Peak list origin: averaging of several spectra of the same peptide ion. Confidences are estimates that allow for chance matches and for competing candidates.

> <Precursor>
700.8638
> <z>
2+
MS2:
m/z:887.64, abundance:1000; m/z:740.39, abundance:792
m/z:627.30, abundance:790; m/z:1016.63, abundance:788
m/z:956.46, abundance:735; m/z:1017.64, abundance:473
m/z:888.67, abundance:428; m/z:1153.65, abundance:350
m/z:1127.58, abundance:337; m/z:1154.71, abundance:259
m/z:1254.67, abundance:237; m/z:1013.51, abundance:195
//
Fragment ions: 887.64 (y8) | 1016.63 (y9 +E) | 1153.65 (y10 +H) | 627.30 (b5) | 740.39 (b6 +I) | 956.46 (b8 +TD) | 1013.51 (b9 +G) | 1254.67 (b11 +LK) | 888.67 (y8+i) | 1017.64 (y9+i) | 1154.71 (y10+i)
Suggested sequence: SC(cam)HELITDGLKK (prob. 0.99)
PTMs: carbamidomethylation on C2 | Chemical formula: C59H101N17O20S | Monoisotopic mass: 1399.7129 Da | Share of listed intensity explained: 95% | From protein: Large ribosomal subunit protein P2 (MAL3P3.19, O00806) | Protein positions: 52-63 | Protein's organism: Plasmodium falciparum

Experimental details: Organism of origin: Plasmodium falciparum. Fragmentation: CID. Fragment tolerance: 0.5 m/z.